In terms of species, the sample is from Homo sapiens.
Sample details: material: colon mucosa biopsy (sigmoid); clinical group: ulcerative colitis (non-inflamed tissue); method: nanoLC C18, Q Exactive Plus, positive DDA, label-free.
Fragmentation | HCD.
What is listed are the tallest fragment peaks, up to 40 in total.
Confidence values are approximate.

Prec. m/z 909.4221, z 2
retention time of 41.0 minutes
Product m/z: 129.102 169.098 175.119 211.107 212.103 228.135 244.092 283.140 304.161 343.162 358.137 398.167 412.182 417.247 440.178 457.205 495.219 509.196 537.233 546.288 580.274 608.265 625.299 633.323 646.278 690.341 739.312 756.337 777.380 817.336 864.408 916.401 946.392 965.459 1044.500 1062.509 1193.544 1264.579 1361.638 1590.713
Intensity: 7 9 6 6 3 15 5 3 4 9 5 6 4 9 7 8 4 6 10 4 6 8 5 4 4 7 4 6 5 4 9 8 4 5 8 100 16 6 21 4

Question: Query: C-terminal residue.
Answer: That is lysine (K).

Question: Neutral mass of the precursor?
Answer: 1816.830 Da, the result of (m/z minus 1.00728) times 2.

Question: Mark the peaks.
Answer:
m/z 417.247: y4
m/z 546.288: y5 +E
m/z 633.323: y6 +S
m/z 690.341: y7 +G
m/z 777.380: y8 +S
m/z 864.408: y9 +S
m/z 965.459: y10 +T
m/z 1062.509: y11 +P
m/z 1193.544: y12 +M
m/z 1264.579: y13 +A
m/z 1361.638: y14 +P
m/z 1590.713: y16 +DN
m/z 228.135: b2 +VQ
m/z 343.162: b3 +D
m/z 457.205: b4 +N
m/z 625.299: b6 +PA
m/z 756.337: b7 +M
m/z 129.102: y1-H2O
m/z 1044.500: y11-H2O
m/z 211.107: b2-NH3
m/z 440.178: b4-NH3
m/z 537.233: b5-NH3
m/z 608.265: b6-NH3
m/z 739.312: b7-NH3
m/z 169.098: int PA
m/z 212.103: int NP
m/z 244.092: int QD
m/z 283.140: int NPA
m/z 358.137: int QDN
m/z 398.167: int DNPA

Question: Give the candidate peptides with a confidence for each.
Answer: VQDNPAMPTSSGSEGNVK, 0.99

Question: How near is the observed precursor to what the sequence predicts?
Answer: We calculate m/z 909.4203, so the error is +1.9 ppm.

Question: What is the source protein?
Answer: Caspase-1 (CASP1, P29466), residues 117 to 134.

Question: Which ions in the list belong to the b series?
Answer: b2, b3, b4, b6 and b7.